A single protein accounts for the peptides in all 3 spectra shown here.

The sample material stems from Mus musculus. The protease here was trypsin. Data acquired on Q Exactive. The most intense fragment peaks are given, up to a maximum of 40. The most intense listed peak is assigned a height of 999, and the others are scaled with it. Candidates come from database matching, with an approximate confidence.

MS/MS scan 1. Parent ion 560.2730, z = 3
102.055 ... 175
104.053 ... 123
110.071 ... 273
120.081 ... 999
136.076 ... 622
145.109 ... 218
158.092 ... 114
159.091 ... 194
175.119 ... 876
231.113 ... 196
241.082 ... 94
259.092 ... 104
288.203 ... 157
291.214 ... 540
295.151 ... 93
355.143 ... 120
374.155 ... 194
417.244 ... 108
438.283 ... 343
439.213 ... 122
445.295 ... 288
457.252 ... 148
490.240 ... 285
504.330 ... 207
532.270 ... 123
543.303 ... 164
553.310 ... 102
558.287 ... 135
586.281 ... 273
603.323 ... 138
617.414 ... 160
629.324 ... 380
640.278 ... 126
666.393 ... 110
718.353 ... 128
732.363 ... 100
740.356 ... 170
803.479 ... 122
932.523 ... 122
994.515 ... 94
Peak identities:
120.081: imm F
175.119: y1
136.076: imm Y
629.324: y5
586.281: b3
145.109: intact tag
102.055: imm E
740.356: b5
288.203: y2
558.287: a3
104.053: imm M
532.270: y4
439.213: b2
158.092: y1-NH3
417.244: y3
Likeliest peptide: (itraq4)-MYFPGYFPN(deam)ELR
ID confidence: confident, 99%
Next best: -

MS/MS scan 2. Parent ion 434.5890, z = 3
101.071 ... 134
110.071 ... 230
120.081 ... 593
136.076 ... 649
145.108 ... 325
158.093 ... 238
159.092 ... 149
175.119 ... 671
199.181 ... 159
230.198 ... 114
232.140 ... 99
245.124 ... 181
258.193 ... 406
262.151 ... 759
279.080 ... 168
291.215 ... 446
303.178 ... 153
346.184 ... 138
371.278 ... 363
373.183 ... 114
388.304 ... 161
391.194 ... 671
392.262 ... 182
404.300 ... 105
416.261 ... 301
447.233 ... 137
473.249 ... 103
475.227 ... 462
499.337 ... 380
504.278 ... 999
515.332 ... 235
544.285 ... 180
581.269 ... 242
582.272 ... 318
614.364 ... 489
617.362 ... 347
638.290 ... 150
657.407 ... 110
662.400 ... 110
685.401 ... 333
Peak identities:
504.278: y4
262.151: y2
175.119: y1
391.194: y3
614.364: b4
258.193: b1
499.337: b3
371.278: b2
617.362: y5
685.401: b5
145.108: intact tag
158.093: y1-NH3
245.124: y2-NH3
101.071: imm Q
230.198: a1
373.183: y3-H2O
657.407: a5
Likeliest peptide: (itraq4)-LIQN(deam)AIIESR
ID confidence: confident, 99%
Next best: -

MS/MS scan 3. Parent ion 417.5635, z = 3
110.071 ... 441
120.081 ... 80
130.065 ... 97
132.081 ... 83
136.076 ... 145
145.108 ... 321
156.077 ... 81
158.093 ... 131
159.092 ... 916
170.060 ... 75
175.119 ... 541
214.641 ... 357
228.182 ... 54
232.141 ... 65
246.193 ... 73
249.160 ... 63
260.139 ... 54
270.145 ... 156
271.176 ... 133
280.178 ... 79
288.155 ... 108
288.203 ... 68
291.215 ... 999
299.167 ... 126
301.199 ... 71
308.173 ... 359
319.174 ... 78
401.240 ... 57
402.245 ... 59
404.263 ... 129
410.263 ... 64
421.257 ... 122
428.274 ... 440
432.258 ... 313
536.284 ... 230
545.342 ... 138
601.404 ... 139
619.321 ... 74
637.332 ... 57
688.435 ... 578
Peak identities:
291.215: y1
159.092: imm W
110.071: imm H
428.274: y2
308.173: b1
214.641: y2(2+)
145.108: intact tag
536.284: b3
136.076: imm Y
299.167: y3-NH3(2+)
421.257: b2
280.178: a1
619.321: b4-H2O
410.263: y2-H2O
637.332: b4
Likeliest peptide: (itraq4)-YIN(deam)TWHK(itraq4)
ID confidence: confident, 99%
Next best: -

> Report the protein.
Izumo sperm-egg fusion protein 4 (Izumo4, D3Z690).

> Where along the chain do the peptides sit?
MYFPGYFPNELR (105-116), LIQNAIIESR (125-134), YINTWHK (182-188).

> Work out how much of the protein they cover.
Covered: 29 of 227 residues = 13%.